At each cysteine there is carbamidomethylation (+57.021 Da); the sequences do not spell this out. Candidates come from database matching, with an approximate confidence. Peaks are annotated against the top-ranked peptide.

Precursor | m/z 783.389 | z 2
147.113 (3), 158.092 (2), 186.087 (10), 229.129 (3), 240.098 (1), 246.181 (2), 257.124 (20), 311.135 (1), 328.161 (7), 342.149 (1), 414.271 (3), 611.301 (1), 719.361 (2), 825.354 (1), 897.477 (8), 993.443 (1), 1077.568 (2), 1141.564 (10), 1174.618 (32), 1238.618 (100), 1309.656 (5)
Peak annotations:
* 147.11 = y1
* 158.09 = a2
* 186.09 = b2
* 229.13 = a3
* 240.10 = b3-NH3
* 246.18 = y2
* 257.12 = b3
* 311.14 = b4-NH3
* 328.16 = b4
* 342.15 = internal-PPM[Oxidation]
* 414.27 = y4
* 611.30 = y12-NH3(2+)
* 897.48 = y9
* 1077.57 = y11-CH4SO
* 1141.56 = y11
* 1174.62 = y12-CH4SO
* 1238.62 = y12
* 1309.66 = y13
First choice: NAAAPPM[Oxidation]PNGNTPAVK (prob. 0.99)
PTMs: oxidation on M7
Bonds covered: 8 of 15
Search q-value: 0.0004
Precursor neutral mass: 1564.763 Da
Order taken from the database: N1-A2, P6-M7, P8-T12, P13-A14

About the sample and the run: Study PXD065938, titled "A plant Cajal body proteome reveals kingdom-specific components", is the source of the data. Sampled organism(s): Nicotiana benthamiana. Digestion: trypsin. The peak lists were processed by MaxQuant, which moves fragments of known charge to their 1+ m/z.